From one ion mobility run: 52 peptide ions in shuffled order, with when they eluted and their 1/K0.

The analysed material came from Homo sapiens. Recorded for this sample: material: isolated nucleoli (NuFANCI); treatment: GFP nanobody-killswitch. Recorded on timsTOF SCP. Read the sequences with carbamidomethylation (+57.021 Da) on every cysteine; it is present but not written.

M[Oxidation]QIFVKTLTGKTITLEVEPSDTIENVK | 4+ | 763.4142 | 46.3 min | 0.989
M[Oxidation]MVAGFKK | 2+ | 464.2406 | 15.5 min | 0.789
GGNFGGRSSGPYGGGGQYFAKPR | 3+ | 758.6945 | 23.2 min | 1.039
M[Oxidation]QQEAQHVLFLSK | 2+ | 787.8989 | 29.8 min | 1.077
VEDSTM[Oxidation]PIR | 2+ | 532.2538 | 13.9 min | 0.827
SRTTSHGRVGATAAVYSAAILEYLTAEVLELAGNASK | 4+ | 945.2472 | 63.9 min | 1.132
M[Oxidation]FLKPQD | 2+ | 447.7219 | 18.8 min | 0.829
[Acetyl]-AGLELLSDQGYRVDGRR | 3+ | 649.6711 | 41.5 min | 0.897
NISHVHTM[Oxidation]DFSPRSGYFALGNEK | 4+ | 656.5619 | 31.0 min | 0.921
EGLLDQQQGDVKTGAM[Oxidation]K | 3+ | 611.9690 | 19.5 min | 0.818
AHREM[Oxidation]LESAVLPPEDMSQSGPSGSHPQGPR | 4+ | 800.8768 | 26.8 min | 0.985
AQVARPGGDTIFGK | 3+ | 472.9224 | 24.5 min | 0.810
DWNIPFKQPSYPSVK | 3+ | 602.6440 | 41.6 min | 0.846
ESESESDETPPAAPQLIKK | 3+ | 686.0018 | 23.4 min | 0.916
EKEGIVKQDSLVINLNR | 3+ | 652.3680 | 32.6 min | 0.823
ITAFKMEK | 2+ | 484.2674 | 20.3 min | 0.844
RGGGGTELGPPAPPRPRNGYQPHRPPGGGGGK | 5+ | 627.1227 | 18.2 min | 0.915
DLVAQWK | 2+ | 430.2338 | 29.8 min | 0.759
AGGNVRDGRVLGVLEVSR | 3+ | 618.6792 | 31.4 min | 0.883
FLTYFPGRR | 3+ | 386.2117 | 31.3 min | 0.746
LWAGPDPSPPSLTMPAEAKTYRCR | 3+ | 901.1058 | 39.7 min | 0.990
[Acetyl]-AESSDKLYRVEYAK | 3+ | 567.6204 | 25.0 min | 0.856
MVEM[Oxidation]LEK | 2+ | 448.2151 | 16.3 min | 0.790
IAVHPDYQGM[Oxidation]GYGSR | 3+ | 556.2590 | 19.8 min | 0.774
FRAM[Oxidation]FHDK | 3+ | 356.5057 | 12.9 min | 0.672
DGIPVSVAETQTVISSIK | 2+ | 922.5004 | 49.2 min | 1.148
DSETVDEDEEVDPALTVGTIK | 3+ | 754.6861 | 39.6 min | 0.983
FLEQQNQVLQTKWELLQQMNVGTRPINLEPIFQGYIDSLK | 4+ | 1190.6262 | 62.3 min | 1.056
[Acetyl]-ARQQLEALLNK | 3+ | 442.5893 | 17.2 min | 0.707
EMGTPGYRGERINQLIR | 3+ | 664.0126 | 29.2 min | 0.902
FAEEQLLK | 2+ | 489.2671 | 29.7 min | 0.818
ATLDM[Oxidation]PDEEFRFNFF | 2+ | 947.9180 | 56.5 min | 1.097
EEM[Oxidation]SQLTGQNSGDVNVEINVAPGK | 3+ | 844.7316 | 33.3 min | 1.001
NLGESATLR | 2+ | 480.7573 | 18.3 min | 0.811
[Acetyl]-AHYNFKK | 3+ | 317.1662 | 14.4 min | 0.651
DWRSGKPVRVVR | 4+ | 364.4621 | 16.8 min | 0.703
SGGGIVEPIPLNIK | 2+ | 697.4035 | 44.0 min | 0.989
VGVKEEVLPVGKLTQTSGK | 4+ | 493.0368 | 30.9 min | 0.830
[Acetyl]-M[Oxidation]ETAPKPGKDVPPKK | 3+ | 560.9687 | 12.6 min | 0.795
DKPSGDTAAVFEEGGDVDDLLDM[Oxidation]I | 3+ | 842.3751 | 57.5 min | 1.003
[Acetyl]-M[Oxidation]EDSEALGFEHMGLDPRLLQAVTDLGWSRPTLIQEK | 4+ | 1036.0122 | 62.4 min | 1.174
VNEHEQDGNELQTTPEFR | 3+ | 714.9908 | 24.3 min | 0.857
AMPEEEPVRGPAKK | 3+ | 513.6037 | 13.9 min | 0.774
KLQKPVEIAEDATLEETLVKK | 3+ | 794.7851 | 35.9 min | 1.038
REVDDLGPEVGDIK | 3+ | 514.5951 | 28.5 min | 0.816
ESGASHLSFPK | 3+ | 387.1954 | 21.9 min | 0.741
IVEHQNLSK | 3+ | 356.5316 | 11.4 min | 0.693
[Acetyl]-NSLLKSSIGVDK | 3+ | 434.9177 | 24.3 min | 0.739
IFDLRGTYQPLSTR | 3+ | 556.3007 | 38.1 min | 0.813
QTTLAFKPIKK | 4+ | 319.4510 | 20.9 min | 0.677
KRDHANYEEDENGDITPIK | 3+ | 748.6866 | 18.1 min | 0.889
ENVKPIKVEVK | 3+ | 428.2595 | 18.0 min | 0.740